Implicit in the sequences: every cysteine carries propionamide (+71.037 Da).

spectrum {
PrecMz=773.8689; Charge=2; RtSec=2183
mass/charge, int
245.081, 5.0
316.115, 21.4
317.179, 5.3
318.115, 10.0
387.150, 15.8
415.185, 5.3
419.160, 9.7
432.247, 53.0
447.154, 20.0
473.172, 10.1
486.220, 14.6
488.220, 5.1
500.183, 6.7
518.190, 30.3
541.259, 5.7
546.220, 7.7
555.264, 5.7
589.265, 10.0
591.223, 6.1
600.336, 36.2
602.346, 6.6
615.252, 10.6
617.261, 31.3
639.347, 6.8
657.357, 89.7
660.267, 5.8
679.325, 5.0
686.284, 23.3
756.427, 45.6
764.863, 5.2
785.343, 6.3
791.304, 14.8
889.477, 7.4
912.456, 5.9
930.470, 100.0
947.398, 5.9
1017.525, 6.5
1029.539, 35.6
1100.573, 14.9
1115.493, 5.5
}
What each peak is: y(4) (432.25), y(6) +PA (600.34), y(7) +G (657.36), y(8) +V (756.43), y(9) +C (930.47), y(10) +V (1029.54), y(11) +A (1100.57), b(3) +MAD (318.12), b(4) +E (447.15), b(5) +A (518.19), b(6) +V (617.26), b(7) +C (791.30), b(9) +VG (947.40), b(11) +PA (1115.49), y(3)-H2O (317.18), y(7)-H2O (639.35), y(9)-H2O (912.46), b(5)-H2O (500.18), a(4) (419.16), a(6) (589.27), p-H2O++ (764.86), internal-ADE (316.12), internal-ADEA (387.15), internal-DEAV (415.19)
Assignment: MADEAVCVGPAPTSK, 0.99
Mods: only the fixed ones | Calculated mass: 1545.7167 Da | Cleavages seen: 8 of 14 | Species: Homo sapiens | Measured neutral mass: 1545.723 Da | Order not fixed by the main ion series: M1-D3, P10-A11, P12-K15

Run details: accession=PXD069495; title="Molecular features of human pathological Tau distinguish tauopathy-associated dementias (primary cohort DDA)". The sample material stems from Homo sapiens. Digestion protease: trypsin. Tandem mass spectra were obtained on timsTOF Pro.